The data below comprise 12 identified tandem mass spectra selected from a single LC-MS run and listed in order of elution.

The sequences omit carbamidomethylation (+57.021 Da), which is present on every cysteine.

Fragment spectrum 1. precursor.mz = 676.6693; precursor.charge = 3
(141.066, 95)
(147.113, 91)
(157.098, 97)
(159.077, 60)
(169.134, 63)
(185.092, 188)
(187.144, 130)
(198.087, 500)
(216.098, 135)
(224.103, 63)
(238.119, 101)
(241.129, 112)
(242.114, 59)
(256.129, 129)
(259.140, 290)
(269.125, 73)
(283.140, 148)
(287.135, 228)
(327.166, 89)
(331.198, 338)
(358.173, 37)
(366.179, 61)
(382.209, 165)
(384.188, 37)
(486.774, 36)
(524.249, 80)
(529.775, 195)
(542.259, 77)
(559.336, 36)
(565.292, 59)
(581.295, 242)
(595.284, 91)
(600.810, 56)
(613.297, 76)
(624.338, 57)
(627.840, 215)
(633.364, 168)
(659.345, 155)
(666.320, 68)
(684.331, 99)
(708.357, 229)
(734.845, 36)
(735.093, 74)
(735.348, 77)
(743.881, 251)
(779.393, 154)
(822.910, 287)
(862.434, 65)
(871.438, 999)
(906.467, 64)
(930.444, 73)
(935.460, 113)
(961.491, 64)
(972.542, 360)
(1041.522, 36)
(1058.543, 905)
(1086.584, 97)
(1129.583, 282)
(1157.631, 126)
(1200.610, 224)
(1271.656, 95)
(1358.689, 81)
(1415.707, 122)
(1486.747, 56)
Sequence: GTGAPSAAGSAAAPCLERAGQK [99%]
Cleavages seen: 15 of 21
Fragment matches:
* 141.07 = b2-18
* 147.11 = y1
* 157.10 = int PS-28
* 159.08 = b2
* 185.09 = int PS
* 198.09 = b3-18
* 216.10 = b3
* 238.12 = int APS-18
* 256.13 = int APS
* 259.14 = a4
* 269.13 = b4-18
* 287.14 = b4
* 327.17 = int TGAP
* 366.18 = b5-18
* 384.19 = b5
* 524.25 = b7-18
* 529.78 = y9^2
* 542.26 = b7
* 559.34 = y5
* 565.29 = y10^2
* 595.28 = b8-18
* 600.81 = y11^2
* 613.30 = b8
* 708.36 = y14^2
* 743.88 = y15^2
* 779.39 = y16^2
* 822.91 = y17^2
* 862.43 = y18-18^2
* 871.44 = y18^2
* 935.46 = y20^2
* 961.49 = y8
* 1041.52 = y9-17
* 1058.54 = y9
* 1129.58 = y10
* 1200.61 = y11
* 1271.66 = y12
* 1358.69 = y13
* 1415.71 = y14
* 1486.75 = y15

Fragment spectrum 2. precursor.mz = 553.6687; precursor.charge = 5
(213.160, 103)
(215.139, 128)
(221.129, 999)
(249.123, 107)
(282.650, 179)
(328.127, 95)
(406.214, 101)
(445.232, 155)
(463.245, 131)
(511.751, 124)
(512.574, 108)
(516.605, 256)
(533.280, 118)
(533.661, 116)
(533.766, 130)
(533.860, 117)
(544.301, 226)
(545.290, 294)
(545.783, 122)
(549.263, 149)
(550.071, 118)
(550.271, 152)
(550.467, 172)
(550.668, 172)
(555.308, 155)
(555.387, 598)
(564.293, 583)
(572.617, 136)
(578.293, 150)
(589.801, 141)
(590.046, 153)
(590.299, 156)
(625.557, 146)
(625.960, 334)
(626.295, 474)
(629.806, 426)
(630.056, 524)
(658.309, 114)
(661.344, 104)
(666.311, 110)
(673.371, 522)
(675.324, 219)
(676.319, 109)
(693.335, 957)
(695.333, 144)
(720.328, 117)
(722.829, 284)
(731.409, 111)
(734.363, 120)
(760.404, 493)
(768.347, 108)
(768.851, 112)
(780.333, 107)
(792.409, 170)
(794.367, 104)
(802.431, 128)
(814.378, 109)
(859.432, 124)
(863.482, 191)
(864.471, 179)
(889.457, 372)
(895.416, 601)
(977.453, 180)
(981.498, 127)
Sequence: TFCHNLRATKPPYECPVETCRK [90%]
Cleavages seen: 8 of 21
Fragment matches:
* 221.13 = a2
* 249.12 = b2
* 282.65 = y4^2
* 445.23 = y7^2
* 463.25 = y3
* 512.57 = y12^3
* 550.07 = precursor-18^5
* 550.27 = precursor-18^5+i
* 550.47 = precursor-18^5+2i
* 550.67 = precursor-18^5+3i
* 564.29 = y4
* 572.62 = b14^3
* 625.96 = b15^3
* 626.30 = b15^3+i
* 658.31 = b16^3
* 675.32 = y5-18
* 693.34 = y5
* 768.35 = y12^2
* 768.85 = y12^2+i
* 792.41 = y6
* 889.46 = y7

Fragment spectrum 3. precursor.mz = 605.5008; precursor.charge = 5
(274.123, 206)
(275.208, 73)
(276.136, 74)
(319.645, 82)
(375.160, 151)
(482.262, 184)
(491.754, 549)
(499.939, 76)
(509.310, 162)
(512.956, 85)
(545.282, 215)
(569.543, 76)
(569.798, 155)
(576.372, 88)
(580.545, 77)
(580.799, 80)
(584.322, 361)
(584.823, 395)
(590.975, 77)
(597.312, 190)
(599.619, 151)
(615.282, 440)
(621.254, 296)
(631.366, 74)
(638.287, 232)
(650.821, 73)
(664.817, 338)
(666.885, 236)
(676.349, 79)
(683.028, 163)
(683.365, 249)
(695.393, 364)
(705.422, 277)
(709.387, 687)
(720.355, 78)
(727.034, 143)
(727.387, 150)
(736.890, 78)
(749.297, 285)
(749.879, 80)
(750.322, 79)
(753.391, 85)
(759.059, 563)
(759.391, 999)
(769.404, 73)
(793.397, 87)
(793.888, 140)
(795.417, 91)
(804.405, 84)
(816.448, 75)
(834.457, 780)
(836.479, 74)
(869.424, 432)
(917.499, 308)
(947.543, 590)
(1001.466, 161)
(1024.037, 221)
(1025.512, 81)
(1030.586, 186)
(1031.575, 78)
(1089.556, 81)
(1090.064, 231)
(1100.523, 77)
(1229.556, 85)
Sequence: M(+15.99)KSEEQPMDLENRSTANVLEETTVKK [90%]
Cleavages seen: 9 of 25
Fragment matches:
* 275.21 = y2
* 276.14 = b2
* 375.16 = b6^2
* 576.37 = y5
* 621.25 = b5
* 683.03 = y18^3
* 683.37 = y18^3+i
* 759.06 = y20^3
* 759.39 = y20^3+i
* 816.45 = y7-18
* 834.46 = y7
* 947.54 = y8
* 1024.04 = y18^2
* 1089.56 = y19^2

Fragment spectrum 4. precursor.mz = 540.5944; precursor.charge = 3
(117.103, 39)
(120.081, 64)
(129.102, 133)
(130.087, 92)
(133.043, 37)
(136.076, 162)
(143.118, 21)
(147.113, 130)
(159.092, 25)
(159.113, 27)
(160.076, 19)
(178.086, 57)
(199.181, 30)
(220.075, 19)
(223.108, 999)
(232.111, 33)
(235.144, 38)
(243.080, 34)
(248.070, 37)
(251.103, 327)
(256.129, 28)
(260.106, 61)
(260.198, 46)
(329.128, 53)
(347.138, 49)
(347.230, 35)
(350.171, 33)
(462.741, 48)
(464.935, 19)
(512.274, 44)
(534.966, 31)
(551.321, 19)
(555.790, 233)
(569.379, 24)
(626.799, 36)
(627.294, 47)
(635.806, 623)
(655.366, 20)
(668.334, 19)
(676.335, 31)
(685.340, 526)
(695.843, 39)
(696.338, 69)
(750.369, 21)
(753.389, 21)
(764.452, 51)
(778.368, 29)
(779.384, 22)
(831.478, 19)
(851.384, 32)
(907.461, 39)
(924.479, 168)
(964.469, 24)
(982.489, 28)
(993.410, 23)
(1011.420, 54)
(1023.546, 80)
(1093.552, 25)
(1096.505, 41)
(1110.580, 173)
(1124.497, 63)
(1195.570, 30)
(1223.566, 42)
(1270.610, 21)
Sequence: SYVCSVCGRGFSLK [99%]
Cleavages seen: 10 of 13
Fragment matches:
* 120.08 = imm. F
* 129.10 = y1-18
* 130.09 = y1-17
* 133.04 = imm. C(cam)
* 136.08 = imm. Y
* 147.11 = y1
* 220.08 = int CS-28
* 223.11 = a2
* 232.11 = int VC-28
* 248.07 = int CS
* 251.10 = b2
* 260.11 = int VC
* 260.20 = y2
* 329.13 = int VCS-18
* 347.14 = int VCS
* 347.23 = y3
* 350.17 = b3
* 462.74 = y8^2
* 512.27 = y9^2
* 551.32 = y5
* 555.79 = y10^2
* 626.80 = y11-18^2
* 627.29 = y11-17^2
* 635.81 = y11^2
* 676.34 = y12-18^2
* 685.34 = y12^2
* 764.45 = y7
* 907.46 = y8-17
* 924.48 = y8
* 1023.55 = y9
* 1093.55 = y10-17
* 1110.58 = y10
* 1270.61 = y11

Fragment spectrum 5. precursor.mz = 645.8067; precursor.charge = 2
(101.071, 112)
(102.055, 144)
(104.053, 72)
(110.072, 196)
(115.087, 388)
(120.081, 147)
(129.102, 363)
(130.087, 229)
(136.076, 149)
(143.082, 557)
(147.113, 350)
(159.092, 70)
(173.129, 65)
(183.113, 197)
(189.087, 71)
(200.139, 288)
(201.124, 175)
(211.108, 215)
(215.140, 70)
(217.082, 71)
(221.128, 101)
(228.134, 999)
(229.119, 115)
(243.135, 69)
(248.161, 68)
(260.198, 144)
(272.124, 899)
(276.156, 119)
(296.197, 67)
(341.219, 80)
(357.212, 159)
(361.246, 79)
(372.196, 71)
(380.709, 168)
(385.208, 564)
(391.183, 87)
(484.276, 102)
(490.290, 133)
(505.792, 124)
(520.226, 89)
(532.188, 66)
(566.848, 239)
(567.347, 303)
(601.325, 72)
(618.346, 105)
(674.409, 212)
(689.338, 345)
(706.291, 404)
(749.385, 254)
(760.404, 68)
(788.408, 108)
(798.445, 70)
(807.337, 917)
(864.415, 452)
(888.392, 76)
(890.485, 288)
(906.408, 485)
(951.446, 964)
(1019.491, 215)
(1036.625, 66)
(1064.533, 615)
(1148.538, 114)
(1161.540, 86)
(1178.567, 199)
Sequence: (+43.01)-VELVTGEEDEK [99%]
Cleavages seen: 9 of 10
Fragment matches:
* 102.06 = imm. E
* 115.09 = a1
* 129.10 = y1-18
* 130.09 = y1-17
* 143.08 = b1
* 147.11 = y1
* 272.12 = b2
* 276.16 = y2
* 357.21 = a3
* 385.21 = b3
* 391.18 = y3
* 484.28 = b4
* 520.23 = y4
* 706.29 = y6
* 807.34 = y7
* 888.39 = y8-18
* 906.41 = y8
* 1019.49 = y9
* 1148.54 = y10

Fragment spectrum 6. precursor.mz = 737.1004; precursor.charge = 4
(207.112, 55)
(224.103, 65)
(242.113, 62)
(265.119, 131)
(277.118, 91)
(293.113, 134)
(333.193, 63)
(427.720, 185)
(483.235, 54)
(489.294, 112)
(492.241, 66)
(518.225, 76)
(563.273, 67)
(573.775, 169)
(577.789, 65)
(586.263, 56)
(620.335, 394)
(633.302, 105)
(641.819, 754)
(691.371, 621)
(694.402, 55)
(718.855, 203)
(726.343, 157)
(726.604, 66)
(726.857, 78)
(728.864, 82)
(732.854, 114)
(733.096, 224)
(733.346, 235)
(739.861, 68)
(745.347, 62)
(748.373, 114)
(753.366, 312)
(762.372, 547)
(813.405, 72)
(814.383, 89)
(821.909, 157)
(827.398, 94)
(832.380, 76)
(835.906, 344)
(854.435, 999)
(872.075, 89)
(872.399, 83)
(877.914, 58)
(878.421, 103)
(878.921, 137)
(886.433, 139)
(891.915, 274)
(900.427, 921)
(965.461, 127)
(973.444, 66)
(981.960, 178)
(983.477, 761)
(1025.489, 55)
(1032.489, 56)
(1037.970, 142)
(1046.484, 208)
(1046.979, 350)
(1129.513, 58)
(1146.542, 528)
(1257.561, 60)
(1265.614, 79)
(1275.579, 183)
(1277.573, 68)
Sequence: (+43.01)-EREQPPRFAQPGSFEYEYAMRWK [99%]
Cleavages seen: 13 of 22
Fragment matches:
* 224.10 = int PGS-18
* 242.11 = int PGS
* 265.12 = int EY-28
* 277.12 = int FE
* 293.11 = int EY
* 333.19 = y2
* 427.72 = y6^2
* 483.24 = y7-18^2
* 489.29 = y3
* 492.24 = y7^2
* 518.23 = int PGSFE
* 573.78 = y8^2
* 577.79 = b9^2
* 586.26 = b4
* 620.34 = y4
* 633.30 = b10-17^2
* 641.82 = b10^2
* 691.37 = y5
* 718.86 = b12^2
* 753.37 = b13-18^2
* 762.37 = b13^2
* 827.40 = b14-17^2
* 832.38 = y13^2
* 835.91 = b14^2
* 854.44 = y6
* 891.92 = b15-17^2
* 900.43 = b15^2
* 965.46 = y7-18
* 973.44 = b16-17^2
* 981.96 = b16^2
* 983.48 = y7
* 1037.97 = b17-17^2
* 1046.48 = b17^2
* 1046.98 = b17^2+i
* 1129.51 = y8-17
* 1146.54 = y8
* 1265.61 = b10-17
* 1275.58 = y9

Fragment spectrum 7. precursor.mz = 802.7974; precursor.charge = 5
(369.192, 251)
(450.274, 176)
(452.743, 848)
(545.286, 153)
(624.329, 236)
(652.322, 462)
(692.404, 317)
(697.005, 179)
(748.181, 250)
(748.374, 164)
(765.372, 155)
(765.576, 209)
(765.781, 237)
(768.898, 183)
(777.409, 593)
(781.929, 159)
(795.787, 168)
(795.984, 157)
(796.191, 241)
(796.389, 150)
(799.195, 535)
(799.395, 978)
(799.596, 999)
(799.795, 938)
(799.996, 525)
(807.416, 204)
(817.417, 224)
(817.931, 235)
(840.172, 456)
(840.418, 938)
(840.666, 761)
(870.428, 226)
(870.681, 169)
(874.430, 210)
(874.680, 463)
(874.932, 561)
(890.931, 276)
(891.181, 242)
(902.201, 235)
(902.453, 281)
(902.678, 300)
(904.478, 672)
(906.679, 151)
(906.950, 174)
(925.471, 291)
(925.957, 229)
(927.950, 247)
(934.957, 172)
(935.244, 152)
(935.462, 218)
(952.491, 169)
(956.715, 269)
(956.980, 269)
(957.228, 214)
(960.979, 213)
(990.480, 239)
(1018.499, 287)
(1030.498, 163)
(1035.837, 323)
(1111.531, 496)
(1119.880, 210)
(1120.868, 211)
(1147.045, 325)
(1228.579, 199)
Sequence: WSIQHPGGQRVIGHYAGEDATDAFRAFHPDLEFVGK isolated at M+1 [90%]
Cleavages seen: 13 of 35
Fragment matches:
* 369.19 = b3-18
* 450.27 = y4
* 452.74 = y8^2
* 545.29 = y14^3
* 624.33 = a5
* 652.32 = b5
* 692.40 = y6
* 697.01 = b19^3
* 768.90 = b14-17^2
* 777.41 = b14^2
* 799.20 = precursor-17^5
* 799.40 = precursor-17^5+i
* 799.60 = precursor-17^5+2i
* 799.80 = precursor-17^5+3i
* 807.42 = y7
* 817.42 = y14^2
* 874.93 = y15^2
* 904.48 = y8
* 925.47 = y16^2
* 960.98 = y17^2
* 1018.50 = y18^2
* 1035.84 = b28^3
* 1111.53 = y20^2
* 1119.88 = y31^3
* 1147.05 = y21^2
* 1228.58 = y22^2

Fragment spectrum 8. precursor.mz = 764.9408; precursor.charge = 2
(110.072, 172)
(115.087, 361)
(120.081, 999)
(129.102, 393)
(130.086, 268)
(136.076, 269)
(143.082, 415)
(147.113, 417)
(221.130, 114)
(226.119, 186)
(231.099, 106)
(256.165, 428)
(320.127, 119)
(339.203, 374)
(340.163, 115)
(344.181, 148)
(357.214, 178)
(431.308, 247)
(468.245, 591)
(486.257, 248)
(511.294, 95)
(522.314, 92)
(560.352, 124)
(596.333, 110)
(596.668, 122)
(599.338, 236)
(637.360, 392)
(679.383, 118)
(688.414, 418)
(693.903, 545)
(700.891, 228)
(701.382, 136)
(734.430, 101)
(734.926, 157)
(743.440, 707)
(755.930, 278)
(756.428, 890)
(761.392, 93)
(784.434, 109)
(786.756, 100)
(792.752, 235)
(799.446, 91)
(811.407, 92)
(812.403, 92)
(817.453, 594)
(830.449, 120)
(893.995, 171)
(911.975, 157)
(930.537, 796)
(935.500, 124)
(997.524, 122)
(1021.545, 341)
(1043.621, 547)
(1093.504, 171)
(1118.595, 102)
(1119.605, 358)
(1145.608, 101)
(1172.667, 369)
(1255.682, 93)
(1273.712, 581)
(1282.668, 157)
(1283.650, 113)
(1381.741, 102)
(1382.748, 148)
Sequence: (+43.01)-VLTELLEQERKK [99%]
Cleavages seen: 10 of 11
Fragment matches:
* 115.09 = a1
* 129.10 = y1-18
* 130.09 = y1-17
* 143.08 = b1
* 147.11 = y1
* 231.10 = int TE
* 256.17 = b2
* 339.20 = b3-18
* 344.18 = int LTE
* 357.21 = b3
* 431.31 = y3
* 468.25 = b4-18
* 486.26 = b4
* 522.31 = y8^2
* 560.35 = y4
* 599.34 = b5
* 637.36 = y10^2
* 688.41 = y5
* 693.90 = y11^2
* 755.93 = precursor-18^2
* 756.43 = precursor-17^2
* 799.45 = y6-18
* 817.45 = y6
* 930.54 = y7
* 1043.62 = y8
* 1172.67 = y9
* 1273.71 = y10

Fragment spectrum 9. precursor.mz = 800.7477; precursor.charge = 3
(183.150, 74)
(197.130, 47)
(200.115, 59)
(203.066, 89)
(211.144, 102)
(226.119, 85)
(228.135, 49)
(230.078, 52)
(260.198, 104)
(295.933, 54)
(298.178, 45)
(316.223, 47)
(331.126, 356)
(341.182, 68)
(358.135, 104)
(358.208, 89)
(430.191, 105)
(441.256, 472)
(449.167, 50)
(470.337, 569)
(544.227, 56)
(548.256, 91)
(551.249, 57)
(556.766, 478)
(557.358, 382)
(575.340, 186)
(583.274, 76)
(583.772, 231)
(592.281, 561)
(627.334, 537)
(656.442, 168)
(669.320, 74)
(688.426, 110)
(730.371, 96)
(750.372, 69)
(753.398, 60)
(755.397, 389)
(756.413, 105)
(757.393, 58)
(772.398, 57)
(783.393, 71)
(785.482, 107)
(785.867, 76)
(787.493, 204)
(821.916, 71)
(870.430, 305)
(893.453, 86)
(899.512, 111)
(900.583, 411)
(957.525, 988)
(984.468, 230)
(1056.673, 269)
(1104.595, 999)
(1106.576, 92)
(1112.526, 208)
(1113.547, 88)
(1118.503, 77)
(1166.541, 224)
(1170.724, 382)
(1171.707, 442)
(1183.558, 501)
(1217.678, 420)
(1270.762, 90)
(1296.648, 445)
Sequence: (+43.01)-RQIWQDNQALFGDEVSPLLK [99%]
Cleavages seen: 15 of 19
Fragment matches:
* 183.15 = int PL-28
* 200.12 = b1
* 211.14 = int PL
* 230.08 = int DN
* 260.20 = y2
* 298.18 = int SPL
* 358.14 = int QDN
* 441.26 = b3
* 449.17 = int FGDE
* 470.34 = y4
* 548.26 = b8-17^2
* 556.77 = b8^2
* 557.36 = y5
* 583.27 = b9-18^2
* 583.77 = b9-17^2
* 592.28 = b9^2
* 627.33 = b4
* 656.44 = y6
* 755.40 = b5
* 757.39 = y14-17^2
* 785.48 = y7
* 870.43 = b6
* 957.53 = y9
* 984.47 = b7
* 1104.60 = y10
* 1112.53 = b8
* 1166.54 = b9-17
* 1183.56 = b9
* 1217.68 = y11
* 1296.65 = b10

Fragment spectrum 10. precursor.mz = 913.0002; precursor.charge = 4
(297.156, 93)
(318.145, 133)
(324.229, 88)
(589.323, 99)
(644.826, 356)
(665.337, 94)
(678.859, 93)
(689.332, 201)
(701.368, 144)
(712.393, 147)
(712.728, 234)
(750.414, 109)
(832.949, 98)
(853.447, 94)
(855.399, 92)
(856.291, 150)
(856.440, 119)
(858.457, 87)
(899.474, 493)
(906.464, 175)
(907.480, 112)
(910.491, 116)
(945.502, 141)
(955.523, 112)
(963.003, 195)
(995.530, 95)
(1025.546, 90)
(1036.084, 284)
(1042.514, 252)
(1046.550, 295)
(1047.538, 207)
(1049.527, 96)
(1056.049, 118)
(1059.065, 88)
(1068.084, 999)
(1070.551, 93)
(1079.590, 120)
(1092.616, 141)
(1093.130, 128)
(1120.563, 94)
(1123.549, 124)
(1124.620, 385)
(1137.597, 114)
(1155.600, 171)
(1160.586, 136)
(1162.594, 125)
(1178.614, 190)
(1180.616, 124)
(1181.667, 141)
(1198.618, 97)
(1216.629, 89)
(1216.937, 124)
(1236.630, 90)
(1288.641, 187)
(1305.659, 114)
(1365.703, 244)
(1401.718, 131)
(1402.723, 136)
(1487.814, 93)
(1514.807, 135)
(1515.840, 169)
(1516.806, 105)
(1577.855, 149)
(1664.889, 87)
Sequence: AREFGAGPLFNQILPLLM(+15.99)SPTLEDQERHLLVK [90%]
Cleavages seen: 11 of 31
Fragment matches:
* 324.23 = int ILP
* 644.83 = b12^2
* 689.33 = b7
* 701.37 = b13^2
* 712.39 = y18^3
* 712.73 = y18^3+i
* 832.95 = y14^2
* 899.47 = b9
* 906.46 = y15^2
* 963.00 = y16^2
* 1036.08 = y18-64^2
* 1046.55 = b10
* 1059.07 = y18-18^2
* 1068.08 = y18^2
* 1092.62 = y19-64^2
* 1124.62 = y19^2
* 1160.59 = b11
* 1288.64 = b12
* 1305.66 = b24-17^2
* 1401.72 = b13
* 1402.72 = b13+i
* 1514.81 = b14
* 1577.86 = y13
* 1664.89 = y14

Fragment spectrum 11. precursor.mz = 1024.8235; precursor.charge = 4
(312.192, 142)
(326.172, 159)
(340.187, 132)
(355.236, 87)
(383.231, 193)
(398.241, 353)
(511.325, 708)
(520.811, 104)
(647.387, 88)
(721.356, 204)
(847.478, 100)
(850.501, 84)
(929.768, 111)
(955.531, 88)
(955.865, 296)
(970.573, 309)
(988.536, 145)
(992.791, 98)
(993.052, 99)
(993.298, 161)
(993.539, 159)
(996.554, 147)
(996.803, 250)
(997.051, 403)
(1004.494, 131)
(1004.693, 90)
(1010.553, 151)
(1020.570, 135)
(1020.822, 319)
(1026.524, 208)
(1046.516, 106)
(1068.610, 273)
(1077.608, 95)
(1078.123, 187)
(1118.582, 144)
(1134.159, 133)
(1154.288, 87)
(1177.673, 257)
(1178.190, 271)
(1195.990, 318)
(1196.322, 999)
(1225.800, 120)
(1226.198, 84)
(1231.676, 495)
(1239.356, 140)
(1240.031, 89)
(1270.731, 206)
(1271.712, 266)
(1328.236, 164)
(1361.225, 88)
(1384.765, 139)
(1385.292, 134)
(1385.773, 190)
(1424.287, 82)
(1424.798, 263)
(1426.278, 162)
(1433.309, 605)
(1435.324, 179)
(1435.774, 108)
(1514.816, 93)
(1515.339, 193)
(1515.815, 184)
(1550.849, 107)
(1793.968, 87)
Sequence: IPTAKPELFAYPLDWSIVDSILMERRIRPWINKK [90%]
Cleavages seen: 14 of 33
Fragment matches:
* 312.19 = b3
* 326.17 = int PLD
* 340.19 = int PEL
* 355.24 = a4
* 383.23 = b4
* 398.24 = int PTAK
* 511.33 = b5
* 647.39 = y15^3
* 721.36 = int PELFAY
* 847.48 = y20^3
* 850.50 = b8
* 955.87 = y23^3
* 970.57 = y15^2
* 996.55 = y33^4
* 996.80 = y33^4+i
* 997.05 = y33^4+2i
* 1020.57 = precursor-17^4
* 1020.82 = precursor-17^4+i
* 1068.61 = b10
* 1077.61 = y17^2
* 1134.16 = y18^2
* 1177.67 = y19^2
* 1195.99 = y29^3
* 1196.32 = y29^3+i
* 1231.68 = b11
* 1270.73 = y20^2
* 1328.24 = y21^2
* 1384.77 = y22^2
* 1424.29 = y23-18^2
* 1424.80 = b13-17
* 1433.31 = y23^2
* 1514.82 = y24^2

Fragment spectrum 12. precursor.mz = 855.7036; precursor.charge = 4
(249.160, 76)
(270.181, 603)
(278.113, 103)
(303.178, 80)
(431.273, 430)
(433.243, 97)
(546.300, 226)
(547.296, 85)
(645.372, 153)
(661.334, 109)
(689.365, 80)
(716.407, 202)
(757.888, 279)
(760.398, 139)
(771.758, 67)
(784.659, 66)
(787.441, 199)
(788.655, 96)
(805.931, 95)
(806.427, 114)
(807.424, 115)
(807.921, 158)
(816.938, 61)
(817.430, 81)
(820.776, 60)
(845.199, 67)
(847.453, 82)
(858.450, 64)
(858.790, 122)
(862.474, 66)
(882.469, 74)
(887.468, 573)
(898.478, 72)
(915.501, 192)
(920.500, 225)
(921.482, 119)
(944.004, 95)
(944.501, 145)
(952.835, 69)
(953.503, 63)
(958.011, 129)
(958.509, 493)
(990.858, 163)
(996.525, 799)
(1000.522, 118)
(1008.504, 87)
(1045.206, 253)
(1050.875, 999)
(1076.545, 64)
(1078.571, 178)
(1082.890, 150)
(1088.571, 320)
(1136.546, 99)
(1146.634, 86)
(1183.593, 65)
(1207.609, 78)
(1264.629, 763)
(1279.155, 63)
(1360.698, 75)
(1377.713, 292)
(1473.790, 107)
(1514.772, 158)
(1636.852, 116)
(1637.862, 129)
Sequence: (+43.01)-LLYNNVSNFGRLASTLVHLGEYQAAVDGARK [99%]
Cleavages seen: 20 of 30
Fragment matches:
* 270.18 = b2
* 278.11 = int YN
* 431.27 = y4
* 433.24 = b3
* 546.30 = y5
* 547.30 = b4
* 645.37 = y6
* 661.33 = b5
* 689.37 = y13^2
* 716.41 = y7
* 757.89 = y14^2
* 760.40 = b6
* 787.44 = y8
* 807.42 = y15^2
* 807.92 = y15^2+i
* 858.45 = y24^3
* 858.79 = y24^3+i
* 887.47 = y25^3
* 898.48 = y9-17
* 915.50 = y9
* 920.50 = y26^3
* 944.50 = b17-18^2
* 953.50 = b17^2
* 958.01 = y18^2
* 958.51 = y27^3
* 996.53 = y28^3
* 1050.88 = y29^3
* 1078.57 = y10
* 1088.57 = y30^3
* 1207.61 = y11
* 1264.63 = y12
* 1360.70 = y13-17
* 1377.71 = y13
* 1514.77 = y14

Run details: Source organism: Homo sapiens. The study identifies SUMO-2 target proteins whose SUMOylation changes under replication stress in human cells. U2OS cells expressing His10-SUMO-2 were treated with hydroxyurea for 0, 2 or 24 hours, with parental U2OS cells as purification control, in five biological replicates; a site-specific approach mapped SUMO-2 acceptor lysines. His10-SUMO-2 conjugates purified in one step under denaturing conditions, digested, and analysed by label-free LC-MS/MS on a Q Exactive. Conditions of this sample: strain: U2OS; treatment: untreated; time: 0 h; extract: His10-SUMO-2 conjugate purification (denaturing). Cleavage enzyme: trypsin. The data were collected using HCD fragmentation.